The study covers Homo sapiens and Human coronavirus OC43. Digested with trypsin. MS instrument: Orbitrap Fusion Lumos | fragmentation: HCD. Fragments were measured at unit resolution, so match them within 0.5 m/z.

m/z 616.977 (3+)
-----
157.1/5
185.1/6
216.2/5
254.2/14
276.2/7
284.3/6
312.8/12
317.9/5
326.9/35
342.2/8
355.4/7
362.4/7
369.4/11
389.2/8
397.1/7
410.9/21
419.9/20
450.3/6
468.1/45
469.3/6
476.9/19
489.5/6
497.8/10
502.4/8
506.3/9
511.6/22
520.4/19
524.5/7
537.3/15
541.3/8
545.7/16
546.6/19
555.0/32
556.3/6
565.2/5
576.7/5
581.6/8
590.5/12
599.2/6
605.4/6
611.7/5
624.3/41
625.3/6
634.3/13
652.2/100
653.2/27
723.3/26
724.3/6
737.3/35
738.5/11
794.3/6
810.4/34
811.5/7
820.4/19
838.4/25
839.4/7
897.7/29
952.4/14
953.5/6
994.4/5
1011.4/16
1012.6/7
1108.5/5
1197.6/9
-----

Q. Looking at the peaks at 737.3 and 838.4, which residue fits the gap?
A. The residue matching the gap of 101.1 is threonine (T), residue mass 101.0.

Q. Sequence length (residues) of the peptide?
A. 18 residues in total.

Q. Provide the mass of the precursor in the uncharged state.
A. 1847.909 Da, from (m/z − 1.00728) × 3.

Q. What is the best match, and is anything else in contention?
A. PRPSADLTNSSAPSPSHK, firm

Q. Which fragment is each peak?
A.
mz,ion
284.3,y_2
468.1,y_4
555.0,y_5
652.2,y_6
326.9,y_6^2
723.3,y_7
362.4,y_7^2
810.4,y_8
1011.4,y_10
506.3,y_10^2
254.2,b_2
624.3,b_6
312.8,b_6^2
737.3,b_7
369.4,b_7^2
838.4,b_8
419.9,b_8^2
952.4,b_9
476.9,b_9^2
520.4,b_10^2
1197.6,b_12
599.2,b_12^2
537.3,y_5-18
634.3,y_6-18
994.4,y_10-17
820.4,b_8-18
1108.5,b_11-18
625.3,b_6 13C
653.2,y_6 13C
724.3,y_7 13C
738.5,b_7 13C
811.5,y_8 13C
839.4,b_8 13C
953.5,b_9 13C
1012.6,y_10 13C

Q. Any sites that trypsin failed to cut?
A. It has none.